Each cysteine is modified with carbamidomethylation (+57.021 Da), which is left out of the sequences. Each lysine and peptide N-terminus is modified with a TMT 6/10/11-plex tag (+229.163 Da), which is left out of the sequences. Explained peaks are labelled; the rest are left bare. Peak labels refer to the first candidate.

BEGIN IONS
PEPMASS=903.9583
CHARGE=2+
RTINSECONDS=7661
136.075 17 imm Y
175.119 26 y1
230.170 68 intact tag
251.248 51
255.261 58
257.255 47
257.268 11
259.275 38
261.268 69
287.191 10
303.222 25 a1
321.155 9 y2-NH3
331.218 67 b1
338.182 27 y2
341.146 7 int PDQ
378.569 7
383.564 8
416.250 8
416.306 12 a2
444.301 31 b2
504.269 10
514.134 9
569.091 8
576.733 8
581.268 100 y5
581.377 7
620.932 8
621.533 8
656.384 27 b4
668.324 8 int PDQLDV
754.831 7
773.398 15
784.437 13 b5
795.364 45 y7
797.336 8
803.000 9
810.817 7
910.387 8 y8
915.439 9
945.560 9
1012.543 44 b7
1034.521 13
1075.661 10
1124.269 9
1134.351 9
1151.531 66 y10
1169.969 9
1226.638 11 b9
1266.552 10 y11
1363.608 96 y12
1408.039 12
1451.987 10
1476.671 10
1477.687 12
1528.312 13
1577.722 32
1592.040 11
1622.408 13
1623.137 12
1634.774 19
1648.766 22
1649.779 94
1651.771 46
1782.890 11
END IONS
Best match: TLPDQLDVDGGEYR
Confidence in the match: 0.99
Modified residues: only the fixed ones
Theoretical neutral mass: 1805.8998 Da
Error: +1.2 ppm
Intensity explained: 47%
Cleavages seen: 10 of 13
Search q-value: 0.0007
Protein: Collagen, type VI, alpha (MGAL_10B022863, A0A8B6H779)
Species: Mytilus galloprovincialis
Order taken from the database: V8-D9, G10-E12

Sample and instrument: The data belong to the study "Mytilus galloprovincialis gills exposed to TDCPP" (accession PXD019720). Biological source: Mytilus galloprovincialis. Conditions of this sample: run type: fraction series; material: gills; mixed conditions: control, solvent control (acetone) and TDCPP 10 µg/L at 7 and 28 days; extract: high pH reversed-phase peptide fraction; fraction: fraction 1. Peptides were produced with trypsin as the protease. The mass spectrometer was LTQ Orbitrap Elite.